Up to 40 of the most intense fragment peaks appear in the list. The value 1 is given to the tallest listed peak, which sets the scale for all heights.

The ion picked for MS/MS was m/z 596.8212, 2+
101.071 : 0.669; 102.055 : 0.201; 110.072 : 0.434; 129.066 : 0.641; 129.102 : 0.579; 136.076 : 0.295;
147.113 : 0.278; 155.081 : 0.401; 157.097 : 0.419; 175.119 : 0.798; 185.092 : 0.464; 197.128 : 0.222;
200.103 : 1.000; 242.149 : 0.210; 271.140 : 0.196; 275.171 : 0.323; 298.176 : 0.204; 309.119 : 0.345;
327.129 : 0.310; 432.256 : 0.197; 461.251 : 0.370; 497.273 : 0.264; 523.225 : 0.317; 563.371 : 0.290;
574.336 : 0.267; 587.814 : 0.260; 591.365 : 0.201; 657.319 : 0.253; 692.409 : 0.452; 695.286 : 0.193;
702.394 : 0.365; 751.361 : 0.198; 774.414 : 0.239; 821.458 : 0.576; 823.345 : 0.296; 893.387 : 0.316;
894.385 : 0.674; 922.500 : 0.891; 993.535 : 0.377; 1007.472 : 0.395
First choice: AGAATEEFIKR
Probability: 99%
Other candidates: none in contention
Formula: C52H85N15O17; Calculated mass: 1191.6248 Da; Mass error: +2.6 ppm; Intensity explained: 43%; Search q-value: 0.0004; Species: Homo sapiens; Neutral mass: 1191.628 Da; Order not fixed by the main ion series: A1-G2, F8-K10
Peak labels: 175.119 -> y1, 563.371 -> y4, 692.409 -> y5, 821.458 -> y6, 922.500 -> y7, 993.535 -> y8, 497.273 -> y8^2+, 129.066 -> b2, 200.103 -> b3, 271.140 -> b4, 101.071 -> a2, 587.814 -> precursor-H2O^2+, 102.055 -> imm. E

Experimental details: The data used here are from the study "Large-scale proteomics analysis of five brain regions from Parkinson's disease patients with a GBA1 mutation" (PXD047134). Organism of origin: Homo sapiens. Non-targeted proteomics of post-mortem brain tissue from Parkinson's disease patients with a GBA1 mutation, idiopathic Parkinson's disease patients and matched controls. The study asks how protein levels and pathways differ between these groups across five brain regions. Recorded for this sample: material: brain tissue; clinical group: idiopathic Parkinson's disease. Digest: trypsin. Instrument: Q Exactive HF (fragmentation by HCD).